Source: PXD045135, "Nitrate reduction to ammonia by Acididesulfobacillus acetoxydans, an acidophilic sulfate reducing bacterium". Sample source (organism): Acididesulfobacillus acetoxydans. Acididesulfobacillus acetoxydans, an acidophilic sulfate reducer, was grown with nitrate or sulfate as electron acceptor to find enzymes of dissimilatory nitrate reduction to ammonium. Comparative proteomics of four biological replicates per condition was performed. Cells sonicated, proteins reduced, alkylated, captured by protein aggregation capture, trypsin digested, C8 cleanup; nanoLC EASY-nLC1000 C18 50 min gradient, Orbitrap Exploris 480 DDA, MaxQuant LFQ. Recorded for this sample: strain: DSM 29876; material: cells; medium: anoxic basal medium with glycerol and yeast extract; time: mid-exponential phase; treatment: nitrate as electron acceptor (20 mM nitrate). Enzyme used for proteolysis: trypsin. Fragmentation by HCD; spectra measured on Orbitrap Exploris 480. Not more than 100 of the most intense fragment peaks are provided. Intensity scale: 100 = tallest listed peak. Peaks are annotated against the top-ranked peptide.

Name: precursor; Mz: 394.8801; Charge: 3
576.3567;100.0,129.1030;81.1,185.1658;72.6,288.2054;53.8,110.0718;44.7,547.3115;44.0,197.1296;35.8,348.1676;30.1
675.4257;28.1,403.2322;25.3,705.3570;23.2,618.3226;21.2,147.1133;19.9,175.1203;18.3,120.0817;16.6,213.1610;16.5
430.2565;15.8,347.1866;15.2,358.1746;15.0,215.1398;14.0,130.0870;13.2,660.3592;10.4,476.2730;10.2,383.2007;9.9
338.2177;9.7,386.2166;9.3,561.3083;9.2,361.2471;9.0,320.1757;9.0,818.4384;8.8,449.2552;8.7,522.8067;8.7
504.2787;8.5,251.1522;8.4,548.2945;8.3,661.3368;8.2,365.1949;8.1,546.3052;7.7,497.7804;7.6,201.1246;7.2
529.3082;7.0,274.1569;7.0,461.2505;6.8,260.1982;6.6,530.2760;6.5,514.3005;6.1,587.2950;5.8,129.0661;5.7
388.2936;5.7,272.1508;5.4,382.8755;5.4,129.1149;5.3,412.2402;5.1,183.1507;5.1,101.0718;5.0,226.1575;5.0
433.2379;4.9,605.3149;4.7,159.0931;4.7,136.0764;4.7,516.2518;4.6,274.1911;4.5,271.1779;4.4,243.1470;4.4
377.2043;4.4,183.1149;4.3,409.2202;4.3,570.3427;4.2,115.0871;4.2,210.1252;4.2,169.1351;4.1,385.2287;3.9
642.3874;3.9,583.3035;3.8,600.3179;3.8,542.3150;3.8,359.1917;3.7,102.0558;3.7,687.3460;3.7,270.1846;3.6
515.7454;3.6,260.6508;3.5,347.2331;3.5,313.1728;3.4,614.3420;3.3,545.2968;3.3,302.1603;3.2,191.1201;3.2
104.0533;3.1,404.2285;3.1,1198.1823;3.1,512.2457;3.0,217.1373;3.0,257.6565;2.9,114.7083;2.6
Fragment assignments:
- 175.1203: y1 +R
- 288.2054: y2 +L
- 403.2322: y3 +D
- 504.2787: y4 +T
- 561.3083: y5 +G
- 618.3226: y6 +G
- 705.3570: y7 +S
- 818.4384: y8 +L
- 365.1949: b3 +QVH
- 271.1779: y2-NH3
- 272.1508: y5-H2O++
- 600.3179: y6-H2O
- 687.3460: y7-H2O
- 210.1252: b2-H2O
- 347.1866: b3-H2O
- 348.1676: b3-NH3
- 461.2505: b4-NH3
- 548.2945: b5-NH3
- 274.1569: b5-H2O++
- 605.3149: b6-NH3
- 661.3368: b7-H2O
- 101.0718: a1
- 110.0718: imm. H
- 129.1149: imm. R
Top hit: QVHLSGGTDLR (prob. 0.99)
Chemical formula: C49H83N17O17
Error: +2.7 ppm
Share of listed intensity explained: 30%
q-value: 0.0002
Protein: biotin synthase (DEACI_0592, A0A8S0XAJ5)
Organism: Acididesulfobacillus acetoxydans
Precursor neutral mass: 1181.618 Da
Order taken from the database: Q1-H3